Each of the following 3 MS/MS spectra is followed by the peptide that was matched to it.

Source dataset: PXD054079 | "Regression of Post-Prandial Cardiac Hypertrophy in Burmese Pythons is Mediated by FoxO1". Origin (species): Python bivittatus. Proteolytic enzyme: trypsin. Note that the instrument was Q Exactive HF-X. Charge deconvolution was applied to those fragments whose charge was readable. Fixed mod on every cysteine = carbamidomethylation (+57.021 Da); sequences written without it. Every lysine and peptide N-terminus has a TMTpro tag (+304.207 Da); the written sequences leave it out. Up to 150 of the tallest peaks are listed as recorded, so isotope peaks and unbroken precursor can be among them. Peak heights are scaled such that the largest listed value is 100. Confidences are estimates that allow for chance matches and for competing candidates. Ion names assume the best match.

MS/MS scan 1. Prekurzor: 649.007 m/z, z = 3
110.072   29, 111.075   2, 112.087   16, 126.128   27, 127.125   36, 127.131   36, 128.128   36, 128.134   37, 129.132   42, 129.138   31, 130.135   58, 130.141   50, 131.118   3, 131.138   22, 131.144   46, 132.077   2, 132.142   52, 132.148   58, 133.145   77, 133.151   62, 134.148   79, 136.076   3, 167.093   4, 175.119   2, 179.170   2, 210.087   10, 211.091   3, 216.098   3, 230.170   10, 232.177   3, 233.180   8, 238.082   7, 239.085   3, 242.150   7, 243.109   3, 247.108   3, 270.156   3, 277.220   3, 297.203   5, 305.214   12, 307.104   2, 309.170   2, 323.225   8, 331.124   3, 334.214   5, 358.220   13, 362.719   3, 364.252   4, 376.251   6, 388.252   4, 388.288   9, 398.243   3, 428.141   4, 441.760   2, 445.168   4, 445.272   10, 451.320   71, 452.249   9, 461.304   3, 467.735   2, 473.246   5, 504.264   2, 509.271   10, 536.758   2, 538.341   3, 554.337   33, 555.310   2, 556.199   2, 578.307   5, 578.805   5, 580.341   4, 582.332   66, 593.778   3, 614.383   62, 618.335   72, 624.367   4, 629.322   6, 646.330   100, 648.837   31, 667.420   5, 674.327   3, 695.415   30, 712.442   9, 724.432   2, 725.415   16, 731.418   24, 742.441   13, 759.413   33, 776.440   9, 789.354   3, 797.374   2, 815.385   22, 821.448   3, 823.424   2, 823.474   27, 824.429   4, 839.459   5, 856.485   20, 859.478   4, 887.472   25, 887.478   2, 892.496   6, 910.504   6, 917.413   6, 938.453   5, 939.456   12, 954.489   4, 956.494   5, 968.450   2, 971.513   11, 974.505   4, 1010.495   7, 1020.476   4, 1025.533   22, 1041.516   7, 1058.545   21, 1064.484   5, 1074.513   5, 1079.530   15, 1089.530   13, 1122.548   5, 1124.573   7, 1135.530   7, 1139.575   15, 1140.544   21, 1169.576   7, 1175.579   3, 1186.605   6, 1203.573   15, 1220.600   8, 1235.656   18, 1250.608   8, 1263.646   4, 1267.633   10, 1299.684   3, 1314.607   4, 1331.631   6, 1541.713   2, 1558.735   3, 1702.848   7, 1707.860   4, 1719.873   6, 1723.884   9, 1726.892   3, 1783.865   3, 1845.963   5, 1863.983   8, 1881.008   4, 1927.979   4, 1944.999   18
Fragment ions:
mz,ion
451.320,y(1)
614.383,y(2)
742.441,y(3)
856.485,y(4)
971.513,y(5)
1058.545,y(6)
1186.605,y(7)
1299.684,y(8)
452.249,b(1)
509.271,b(2)
646.330,b(3)
759.413,b(4)
887.472,b(5)
974.505,b(6)
1089.530,b(7)
1203.573,b(8)
1331.631,b(9)
724.432,y(3)-H2O
725.415,y(3)-NH3
839.459,y(4)-NH3
954.489,y(5)-NH3
1041.516,y(6)-NH3
1169.576,y(7)-NH3
445.272,b(2)-CH4SO
582.332,b(3)-CH4SO
695.415,b(4)-CH4SO
823.474,b(5)-CH4SO
910.504,b(6)-CH4SO
956.494,b(6)-H2O
1025.533,b(7)-CH4SO
536.758,b(7)-NH3²⁺
1139.575,b(8)-CH4SO
593.778,b(8)-NH3²⁺
1267.633,b(9)-CH4SO
1314.607,b(9)-NH3
618.335,a(3)
731.418,a(4)
859.478,a(5)
1175.579,a(8)
1944.999,precursor
216.098,int. QS
242.150,int. LQ
243.109,int. NQ
331.124,int. QSD
445.168,int. QSDN
110.072,immonium H
136.076,immonium Y
305.214,cleaved tag
126.128,reporter ion
127.125,reporter ion
127.131,reporter ion
128.128,reporter ion
128.134,reporter ion
129.132,reporter ion
129.138,reporter ion
130.135,reporter ion
130.141,reporter ion
131.138,reporter ion
131.144,reporter ion
132.142,reporter ion
132.148,reporter ion
133.145,reporter ion
133.151,reporter ion
134.148,reporter ion
111.075,immonium H+i
Best candidate: M(ox)GHLQSDNQYK
How sure: 99%
Formula: C71[13C]14H135N19[15N]4O26S | Backbone bonds with an ion: 10 of 10 | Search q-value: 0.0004 | Taxon: Python bivittatus

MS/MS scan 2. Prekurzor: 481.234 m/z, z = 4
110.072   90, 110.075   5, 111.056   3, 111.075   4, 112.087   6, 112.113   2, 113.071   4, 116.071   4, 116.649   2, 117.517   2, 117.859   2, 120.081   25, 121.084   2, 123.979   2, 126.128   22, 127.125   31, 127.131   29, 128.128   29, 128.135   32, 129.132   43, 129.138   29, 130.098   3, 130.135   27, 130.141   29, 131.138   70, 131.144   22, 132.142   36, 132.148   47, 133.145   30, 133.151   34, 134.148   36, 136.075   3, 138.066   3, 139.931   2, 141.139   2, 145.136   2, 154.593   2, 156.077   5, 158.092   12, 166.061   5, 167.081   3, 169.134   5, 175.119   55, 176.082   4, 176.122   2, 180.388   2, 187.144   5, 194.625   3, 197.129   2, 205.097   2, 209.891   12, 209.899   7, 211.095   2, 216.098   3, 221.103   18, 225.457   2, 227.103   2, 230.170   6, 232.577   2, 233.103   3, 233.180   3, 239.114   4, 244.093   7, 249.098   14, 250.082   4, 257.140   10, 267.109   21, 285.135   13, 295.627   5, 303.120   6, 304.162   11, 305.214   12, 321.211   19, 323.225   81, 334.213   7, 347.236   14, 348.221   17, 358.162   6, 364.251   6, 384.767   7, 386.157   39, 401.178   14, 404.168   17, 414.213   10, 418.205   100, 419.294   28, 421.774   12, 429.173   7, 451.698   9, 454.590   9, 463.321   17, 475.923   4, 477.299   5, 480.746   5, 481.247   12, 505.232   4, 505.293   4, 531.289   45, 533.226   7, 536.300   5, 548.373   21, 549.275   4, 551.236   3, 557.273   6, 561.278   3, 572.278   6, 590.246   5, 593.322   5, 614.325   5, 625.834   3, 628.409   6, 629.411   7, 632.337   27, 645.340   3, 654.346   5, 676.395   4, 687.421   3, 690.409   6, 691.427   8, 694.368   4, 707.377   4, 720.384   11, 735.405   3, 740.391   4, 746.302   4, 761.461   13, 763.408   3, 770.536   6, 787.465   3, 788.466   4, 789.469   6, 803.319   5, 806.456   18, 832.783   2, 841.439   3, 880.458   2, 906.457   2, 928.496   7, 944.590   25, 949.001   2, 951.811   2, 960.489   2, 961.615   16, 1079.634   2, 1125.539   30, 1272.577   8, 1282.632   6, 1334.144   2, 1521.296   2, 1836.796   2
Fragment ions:
mz,ion
175.119,y(1)
304.162,y(2)
418.205,y(3)
531.289,y(4)
632.337,y(5)
572.278,b(8)²⁺
158.092,y(1)-NH3
401.178,y(3)-NH3
257.140,y(4)-H2O²⁺
614.325,y(5)-H2O
1125.539,b(8)-H2O
1272.577,b(9)-H2O
110.072,immonium H
112.087,immonium R-NH3
120.081,immonium F
305.214,cleaved tag
126.128,reporter ion
127.125,reporter ion
127.131,reporter ion
128.128,reporter ion
128.135,reporter ion
129.132,reporter ion
129.138,reporter ion
130.135,reporter ion
130.141,reporter ion
131.138,reporter ion
131.144,reporter ion
132.142,reporter ion
132.148,reporter ion
133.145,reporter ion
133.151,reporter ion
134.148,reporter ion
111.075,immonium H+i
121.084,immonium F+i
176.122,y(1)+i
Best candidate: EHHFGSSGM(ox)TLNER
How sure: 90%
Formula: C74[13C]7H125N23[15N]2O27S | Backbone bonds with an ion: 6 of 13 | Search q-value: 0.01 | Taxon: Python bivittatus

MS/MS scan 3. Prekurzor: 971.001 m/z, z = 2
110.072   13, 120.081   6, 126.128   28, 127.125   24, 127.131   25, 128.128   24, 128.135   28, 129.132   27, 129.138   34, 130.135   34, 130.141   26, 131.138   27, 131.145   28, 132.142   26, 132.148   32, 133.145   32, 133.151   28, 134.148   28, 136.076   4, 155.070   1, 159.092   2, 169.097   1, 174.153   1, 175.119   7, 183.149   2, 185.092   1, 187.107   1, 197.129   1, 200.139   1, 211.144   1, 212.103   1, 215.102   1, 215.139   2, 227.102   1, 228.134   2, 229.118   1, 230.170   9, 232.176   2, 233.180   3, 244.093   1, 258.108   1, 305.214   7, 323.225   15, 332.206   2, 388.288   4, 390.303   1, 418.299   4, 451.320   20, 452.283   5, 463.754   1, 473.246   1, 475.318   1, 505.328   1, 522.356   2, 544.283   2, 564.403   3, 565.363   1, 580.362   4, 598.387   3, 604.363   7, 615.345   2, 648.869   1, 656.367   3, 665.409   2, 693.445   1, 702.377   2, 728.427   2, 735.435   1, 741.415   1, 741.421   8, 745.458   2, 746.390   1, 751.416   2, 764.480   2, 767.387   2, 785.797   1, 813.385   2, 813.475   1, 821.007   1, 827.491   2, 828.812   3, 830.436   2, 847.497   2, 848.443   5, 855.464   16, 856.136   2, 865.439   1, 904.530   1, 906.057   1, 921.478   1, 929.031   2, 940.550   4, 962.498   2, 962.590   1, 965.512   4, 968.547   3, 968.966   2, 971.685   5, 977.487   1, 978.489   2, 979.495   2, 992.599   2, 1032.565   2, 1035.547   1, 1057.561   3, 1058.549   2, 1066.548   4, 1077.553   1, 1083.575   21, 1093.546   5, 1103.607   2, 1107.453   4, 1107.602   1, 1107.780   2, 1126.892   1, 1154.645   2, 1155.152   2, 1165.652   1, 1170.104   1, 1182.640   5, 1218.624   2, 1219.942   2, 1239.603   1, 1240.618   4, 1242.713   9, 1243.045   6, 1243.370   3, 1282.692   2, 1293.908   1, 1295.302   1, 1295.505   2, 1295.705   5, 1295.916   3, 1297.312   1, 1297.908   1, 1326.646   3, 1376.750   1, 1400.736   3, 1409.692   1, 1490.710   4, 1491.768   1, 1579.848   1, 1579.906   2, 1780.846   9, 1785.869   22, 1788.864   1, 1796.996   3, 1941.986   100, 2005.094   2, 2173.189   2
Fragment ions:
mz,ion
175.119,y(1)
848.443,y(7)
977.487,y(8)
1326.646,y(11)
452.283,b(1)
615.345,b(2)
702.377,b(3)
865.439,b(4)
1093.546,b(6)
1240.618,b(7)
1058.549,y(9)-H2O
120.081,immonium F
136.076,immonium Y
305.214,cleaved tag
126.128,reporter ion
127.125,reporter ion
127.131,reporter ion
128.128,reporter ion
128.135,reporter ion
129.132,reporter ion
129.138,reporter ion
130.135,reporter ion
130.141,reporter ion
131.138,reporter ion
131.145,reporter ion
132.142,reporter ion
132.148,reporter ion
133.145,reporter ion
133.151,reporter ion
134.148,reporter ion
978.489,y(8)+i
979.495,y(8)+2i
Best candidate: FYSYVEFPIGCVR
How sure: 90%
Formula: C86[13C]7H134N18[15N]2O23S | Backbone bonds with an ion: 8 of 12 | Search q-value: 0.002 | Taxon: Python bivittatus